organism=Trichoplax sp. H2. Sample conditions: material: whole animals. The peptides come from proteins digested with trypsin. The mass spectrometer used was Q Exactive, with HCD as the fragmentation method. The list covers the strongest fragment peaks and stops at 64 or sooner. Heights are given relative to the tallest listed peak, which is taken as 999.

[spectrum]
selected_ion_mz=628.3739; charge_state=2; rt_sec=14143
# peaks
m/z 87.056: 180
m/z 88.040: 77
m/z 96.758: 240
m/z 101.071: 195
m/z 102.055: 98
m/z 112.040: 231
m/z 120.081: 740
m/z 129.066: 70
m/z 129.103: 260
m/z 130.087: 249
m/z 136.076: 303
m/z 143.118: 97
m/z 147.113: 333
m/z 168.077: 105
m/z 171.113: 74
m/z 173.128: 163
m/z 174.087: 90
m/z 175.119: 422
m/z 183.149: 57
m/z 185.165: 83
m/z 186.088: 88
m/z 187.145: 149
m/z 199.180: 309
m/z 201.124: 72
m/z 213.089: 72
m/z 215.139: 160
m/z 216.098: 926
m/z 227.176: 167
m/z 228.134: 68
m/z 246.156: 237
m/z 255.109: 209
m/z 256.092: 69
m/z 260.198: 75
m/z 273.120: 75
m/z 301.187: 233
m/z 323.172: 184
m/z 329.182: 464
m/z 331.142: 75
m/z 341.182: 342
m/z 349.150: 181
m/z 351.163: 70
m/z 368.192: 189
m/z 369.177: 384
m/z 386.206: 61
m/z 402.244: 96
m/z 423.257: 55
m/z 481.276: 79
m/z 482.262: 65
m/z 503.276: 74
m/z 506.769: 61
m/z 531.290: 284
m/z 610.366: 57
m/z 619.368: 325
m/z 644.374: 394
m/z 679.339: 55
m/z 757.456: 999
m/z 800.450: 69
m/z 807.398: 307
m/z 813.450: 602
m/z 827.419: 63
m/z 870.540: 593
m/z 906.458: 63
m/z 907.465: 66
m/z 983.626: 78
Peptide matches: {"QGSIILLENLR": "99%"}
PTMs: none; Chemical formula: C55H98N16O17; Bonds covered: 8 of 10; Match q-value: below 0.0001; Order not shown by the fragments: Q1-G2, N9-L10
Fragment matches:
175.119	y1
402.244	y3
531.290	y4
644.374	y5
757.456	y6
870.540	y7
983.626	y8
186.088	b2
273.120	b3
386.206	b4
168.077	b2-18
255.109	b3-18
256.092	b3-17
368.192	b4-18
369.177	b4-17
481.276	b5-18
482.262	b5-17
101.071	a1
619.368	precursor-18(2+)
87.056	Imm-N
102.055	Imm-E